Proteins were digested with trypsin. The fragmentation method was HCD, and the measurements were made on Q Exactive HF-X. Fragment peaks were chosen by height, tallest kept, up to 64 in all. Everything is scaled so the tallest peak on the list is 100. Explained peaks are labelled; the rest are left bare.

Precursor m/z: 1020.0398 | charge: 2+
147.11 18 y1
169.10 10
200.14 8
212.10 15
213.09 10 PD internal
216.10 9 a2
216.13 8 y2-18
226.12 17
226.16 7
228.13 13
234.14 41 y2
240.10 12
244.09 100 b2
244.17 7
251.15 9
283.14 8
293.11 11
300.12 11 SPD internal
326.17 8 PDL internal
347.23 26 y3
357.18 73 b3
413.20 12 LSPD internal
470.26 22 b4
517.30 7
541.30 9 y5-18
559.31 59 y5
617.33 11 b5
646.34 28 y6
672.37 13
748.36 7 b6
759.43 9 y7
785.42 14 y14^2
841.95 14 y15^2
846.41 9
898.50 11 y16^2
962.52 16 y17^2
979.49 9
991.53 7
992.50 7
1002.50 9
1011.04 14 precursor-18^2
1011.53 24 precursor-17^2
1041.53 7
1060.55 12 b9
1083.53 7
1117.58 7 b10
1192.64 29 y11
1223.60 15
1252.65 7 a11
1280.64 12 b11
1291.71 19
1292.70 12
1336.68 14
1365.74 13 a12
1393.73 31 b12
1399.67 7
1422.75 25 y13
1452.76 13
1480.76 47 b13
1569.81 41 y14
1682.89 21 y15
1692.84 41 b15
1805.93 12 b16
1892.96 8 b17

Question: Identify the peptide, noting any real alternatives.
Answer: DQIIFMVGRGYLSPDLSK
Estimated confidence: 99%

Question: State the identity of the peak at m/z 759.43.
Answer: The annotation at m/z 759.43 is y7, which stands for the last 7 residues (LSPDLSK), charge 1+.

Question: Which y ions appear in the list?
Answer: y1, y2, y3, y5, y6, y7, y11, y13, y14, y15, y16 and y17.